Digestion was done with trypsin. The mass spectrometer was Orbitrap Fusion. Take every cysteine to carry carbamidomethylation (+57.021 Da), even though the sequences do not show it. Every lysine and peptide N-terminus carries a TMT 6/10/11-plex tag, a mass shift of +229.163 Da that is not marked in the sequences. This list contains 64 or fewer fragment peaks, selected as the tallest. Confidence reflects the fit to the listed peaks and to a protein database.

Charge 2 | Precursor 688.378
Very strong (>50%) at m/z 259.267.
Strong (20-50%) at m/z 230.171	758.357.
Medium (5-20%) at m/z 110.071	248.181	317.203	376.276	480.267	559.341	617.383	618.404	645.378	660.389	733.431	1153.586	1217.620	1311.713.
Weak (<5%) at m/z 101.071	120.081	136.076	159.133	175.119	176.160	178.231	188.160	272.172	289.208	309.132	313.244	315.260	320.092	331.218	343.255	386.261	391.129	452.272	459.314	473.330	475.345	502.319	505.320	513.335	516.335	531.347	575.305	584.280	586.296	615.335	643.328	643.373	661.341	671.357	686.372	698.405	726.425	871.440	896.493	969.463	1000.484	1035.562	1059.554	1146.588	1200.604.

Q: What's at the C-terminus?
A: K, that is, lysine.

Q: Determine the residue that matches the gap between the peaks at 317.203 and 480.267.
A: The match is tyrosine (Y): gap 163.064, residue mass 163.063.

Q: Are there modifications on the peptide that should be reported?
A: Yes (deamidation on N4).

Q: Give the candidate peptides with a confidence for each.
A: SYYN[Deamidated]LEK 99%

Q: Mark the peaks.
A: 136.076 (immonium Y), 230.171 (tag ion), 289.208 (a1), 317.203 (b1), 376.276 (y1), 452.272 (a2), 480.267 (b2), 505.320 (y2), 615.335 (a3), 618.404 (y3), 643.328 (b3), 733.431 (y4), 758.357 (b4), 871.440 (b5), 896.493 (y5), 1000.484 (b6), 1059.554 (y6)

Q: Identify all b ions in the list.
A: b1, b2, b3, b4, b5 and b6.

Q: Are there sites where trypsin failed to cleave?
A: No.